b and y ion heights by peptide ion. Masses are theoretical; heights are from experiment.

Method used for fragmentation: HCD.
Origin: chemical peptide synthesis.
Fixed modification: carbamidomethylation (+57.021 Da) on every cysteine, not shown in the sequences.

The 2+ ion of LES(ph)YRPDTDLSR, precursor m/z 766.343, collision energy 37
175.119 [42](y1)  243.134 [5](b2)  262.151 [8](y2)
375.235 [98](y3)  402.198 [6](y7^2)  480.249 [6](y8^2)
490.262 [5](y4)  561.781 [27](y9^2)  591.310 [61](y5)
706.337 [6](y6)  803.389 [100](y7)

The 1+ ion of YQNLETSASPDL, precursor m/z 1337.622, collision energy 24
344.182 [12](y3)  406.172 [4](b3)  431.214 [8](y4)
519.256 [10](b4)  589.283 [6](y6)  648.299 [15](b5)
690.330 [26](y7)  749.346 [18](b6)  819.373 [17](y8)
836.378 [15](b7)  907.416 [37](b8)  932.457 [5](y9)
994.448 [100](b9)  1046.500 [7](y10)  1206.527 [12](b11)

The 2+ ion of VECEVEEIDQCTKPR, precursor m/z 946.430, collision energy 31
175.119 [5](y1)  229.118 [25](b2)  272.172 [65](y2)
389.149 [70](b3)  400.267 [13](y3)  501.314 [8](y4)
518.192 [56](b4)  617.260 [21](b5)  661.345 [19](y5)
687.838 [11](y11^2)  746.303 [8](b6)  752.359 [6](y12^2)
789.404 [60](y6)  832.374 [51](y13^2)  875.345 [14](b7)
896.896 [14](y14^2)  904.431 [68](y7)  988.429 [5](b8)
1017.515 [51](y8)  1146.557 [57](y9)  1275.600 [100](y10)
1374.668 [38](y11)  1503.711 [16](y12)  1663.741 [14](y13)